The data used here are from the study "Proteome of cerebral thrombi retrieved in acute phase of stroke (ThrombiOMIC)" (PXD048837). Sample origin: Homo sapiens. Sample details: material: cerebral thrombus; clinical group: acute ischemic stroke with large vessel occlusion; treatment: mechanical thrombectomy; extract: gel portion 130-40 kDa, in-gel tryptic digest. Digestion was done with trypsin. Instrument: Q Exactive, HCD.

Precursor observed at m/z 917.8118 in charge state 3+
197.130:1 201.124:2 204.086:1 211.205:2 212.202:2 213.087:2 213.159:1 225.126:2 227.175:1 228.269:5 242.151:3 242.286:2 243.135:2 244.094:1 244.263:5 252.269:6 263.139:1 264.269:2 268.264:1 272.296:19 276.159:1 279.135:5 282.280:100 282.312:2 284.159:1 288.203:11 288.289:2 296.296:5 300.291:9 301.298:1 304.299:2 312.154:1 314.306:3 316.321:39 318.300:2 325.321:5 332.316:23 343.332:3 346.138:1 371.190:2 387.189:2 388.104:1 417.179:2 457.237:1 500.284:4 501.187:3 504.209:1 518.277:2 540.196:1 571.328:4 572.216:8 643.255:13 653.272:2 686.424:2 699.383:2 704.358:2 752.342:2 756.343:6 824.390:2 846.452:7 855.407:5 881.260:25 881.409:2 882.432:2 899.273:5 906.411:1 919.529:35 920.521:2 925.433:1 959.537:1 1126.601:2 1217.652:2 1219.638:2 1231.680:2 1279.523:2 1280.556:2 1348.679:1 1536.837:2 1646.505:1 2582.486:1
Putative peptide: (fo)-HQMDLVATLSQLGLQELFQAPDLR
How sure: low
Measured neutral mass: 2750.414 Da
What each peak is:
- 213.09: b3++
- 288.20: y2
- 500.28: y4
- 540.20: b4
- 571.33: y5
- 653.27: b5
- 699.38: y6
- 752.34: b6
- 846.45: y7
- 906.41: b8-H2O
- 959.54: y8
- 1126.60: b20++
- 1348.68: b12-NH3